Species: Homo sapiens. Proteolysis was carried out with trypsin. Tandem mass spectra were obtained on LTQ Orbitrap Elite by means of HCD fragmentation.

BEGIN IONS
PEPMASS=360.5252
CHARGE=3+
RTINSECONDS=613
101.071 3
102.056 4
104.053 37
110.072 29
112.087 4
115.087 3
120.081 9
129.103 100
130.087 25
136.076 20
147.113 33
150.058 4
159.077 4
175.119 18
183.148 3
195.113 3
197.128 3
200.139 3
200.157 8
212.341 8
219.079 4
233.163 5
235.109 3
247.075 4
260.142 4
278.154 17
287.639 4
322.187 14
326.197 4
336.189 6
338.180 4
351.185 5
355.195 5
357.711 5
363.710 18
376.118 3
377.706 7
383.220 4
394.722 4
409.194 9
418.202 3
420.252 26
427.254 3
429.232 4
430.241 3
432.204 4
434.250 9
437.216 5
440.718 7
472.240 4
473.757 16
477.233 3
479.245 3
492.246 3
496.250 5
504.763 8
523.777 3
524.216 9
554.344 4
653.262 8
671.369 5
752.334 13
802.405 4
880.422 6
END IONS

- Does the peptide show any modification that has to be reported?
  No modifications to list.

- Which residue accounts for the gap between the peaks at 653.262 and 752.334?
  The interval measures 99.072 and matches valine (V), residue mass 99.068.

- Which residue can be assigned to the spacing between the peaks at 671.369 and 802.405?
  For a gap of 131.036, the match is methionine (M), with residue mass 131.040.

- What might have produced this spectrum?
  AKKVEDMMK
Reliability: secure, 99%
Next best: none

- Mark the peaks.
  102.056 immonium E, 104.053 immonium M, 129.103 y1-H2O, 130.087 y1-NH3, 147.113 y1, 200.139 b2, 260.142 y2-H2O, 278.154 y2, 336.189 b6^2, 376.118 internal EDM, 409.194 y3, 432.204 y7-NH3^2, 440.718 y7^2, 472.240 internal KVED, 496.250 y8-NH3^2, 504.763 y8^2, 524.216 y4, 653.262 y5, 671.369 b6, 752.334 y6, 802.405 b7, 880.422 y7

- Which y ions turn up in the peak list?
  y1, y2, y3, y4, y5, y6, y7 and y8.

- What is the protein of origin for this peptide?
  Elongation factor 2 (EEF2, P13639), residues 250 to 258.